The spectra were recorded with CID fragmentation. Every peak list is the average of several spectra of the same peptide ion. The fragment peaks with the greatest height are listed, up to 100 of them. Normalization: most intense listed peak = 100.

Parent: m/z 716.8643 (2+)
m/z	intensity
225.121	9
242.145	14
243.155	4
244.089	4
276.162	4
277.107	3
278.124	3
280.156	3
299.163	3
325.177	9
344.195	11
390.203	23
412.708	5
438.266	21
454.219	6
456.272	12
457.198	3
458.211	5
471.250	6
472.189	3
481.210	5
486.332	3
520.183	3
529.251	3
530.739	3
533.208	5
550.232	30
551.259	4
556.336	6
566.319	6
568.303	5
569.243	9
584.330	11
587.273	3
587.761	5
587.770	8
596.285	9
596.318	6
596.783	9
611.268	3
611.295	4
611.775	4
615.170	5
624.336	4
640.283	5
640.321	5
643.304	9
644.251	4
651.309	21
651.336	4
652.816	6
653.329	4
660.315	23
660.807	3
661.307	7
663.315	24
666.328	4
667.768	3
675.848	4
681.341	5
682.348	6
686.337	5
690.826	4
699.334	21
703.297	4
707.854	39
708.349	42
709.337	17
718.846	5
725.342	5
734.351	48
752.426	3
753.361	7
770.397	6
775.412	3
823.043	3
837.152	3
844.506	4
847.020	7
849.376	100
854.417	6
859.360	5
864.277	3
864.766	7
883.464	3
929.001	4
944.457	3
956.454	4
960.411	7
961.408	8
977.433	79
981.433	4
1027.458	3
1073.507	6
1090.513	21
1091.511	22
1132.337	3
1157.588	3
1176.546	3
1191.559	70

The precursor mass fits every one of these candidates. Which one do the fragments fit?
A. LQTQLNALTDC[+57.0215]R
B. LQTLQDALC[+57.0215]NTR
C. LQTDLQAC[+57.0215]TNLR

B, sequence LQTLQDALC[+57.0215]NTR. Compare the matched b and y ions: 8 for A, 16 for B and 9 for C.

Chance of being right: 0.99
Fragment annotation: [(225.121, "b2-NH3"), (242.145, "b2"), (244.089, "internal QD"), (276.162, "y2"), (390.203, "y3"), (438.266, "b4-H2O"), (456.272, "b4"), (458.211, "internal TLQD"), (471.250, "internal QTLQ"), (533.208, "y4-NH3"), (550.232, "y4"), (556.336, "a5"), (566.319, "b5-H2O"), (584.330, "b5"), (587.273, "y10-H2O(2+)"), (587.770, "y10-NH3(2+)"), (596.285, "y10(2+)"), (596.783, "y10(2+)+i"), (651.309, "y11-H2O(2+)"), (660.315, "y11(2+)"), (660.807, "y11(2+)+i"), (663.315, "y5"), (681.341, "b6-H2O"), (707.854, "parent-H2O(2+)"), (708.349, "parent-NH3(2+)"), (734.351, "y6"), (753.361, "b7-NH3"), (770.397, "b7"), (849.376, "y7"), (883.464, "b8"), (960.411, "y8-NH3"), (961.408, "y8-NH3+i"), (977.433, "y8"), (1090.513, "y9"), (1091.511, "y9+i"), (1191.559, "y10")]